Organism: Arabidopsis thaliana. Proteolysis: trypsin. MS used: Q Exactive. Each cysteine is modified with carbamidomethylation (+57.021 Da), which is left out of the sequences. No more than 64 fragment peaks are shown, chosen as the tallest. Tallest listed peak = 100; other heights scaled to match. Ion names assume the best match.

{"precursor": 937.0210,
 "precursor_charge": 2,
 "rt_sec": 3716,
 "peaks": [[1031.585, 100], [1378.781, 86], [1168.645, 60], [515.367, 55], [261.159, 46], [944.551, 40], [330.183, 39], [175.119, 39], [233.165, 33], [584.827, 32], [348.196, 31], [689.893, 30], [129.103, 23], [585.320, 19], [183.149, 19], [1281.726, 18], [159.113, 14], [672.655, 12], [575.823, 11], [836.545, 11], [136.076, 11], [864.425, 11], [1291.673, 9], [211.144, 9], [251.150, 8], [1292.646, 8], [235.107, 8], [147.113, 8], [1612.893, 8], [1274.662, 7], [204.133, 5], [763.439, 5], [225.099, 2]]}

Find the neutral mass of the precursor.
Result 1872.027 Da; calc: (m/z − 1.00728) × 2.

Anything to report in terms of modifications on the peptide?
None.

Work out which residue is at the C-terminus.
R, arginine.

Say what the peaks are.
mz,ion
1031.585,y9
1378.781,y12
1168.645,y10
515.367,y4
261.159,b2
944.551,y8
330.183,b3-18
175.119,y1
233.165,a2
584.827,y10^2
348.196,b3
689.893,y12^2
183.149,int PL-28
1281.726,y11
575.823,y10-18^2
211.144,int PL
251.150,int LH
235.107,int FS
1612.893,y14
225.099,int HS

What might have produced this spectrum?
LFSFPLHSSQVDIVKR [99%]

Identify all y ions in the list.
y1, y4, y8, y9, y10, y11, y12 and y14.

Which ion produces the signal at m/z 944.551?
The ion y8 gives the peak at m/z 944.551; it corresponds to the last 8 residues (SQVDIVKR), charge 1+.

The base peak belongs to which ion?
The annotation at m/z 1031.585 is y9, which stands for the last 9 residues (SSQVDIVKR), charge 1+.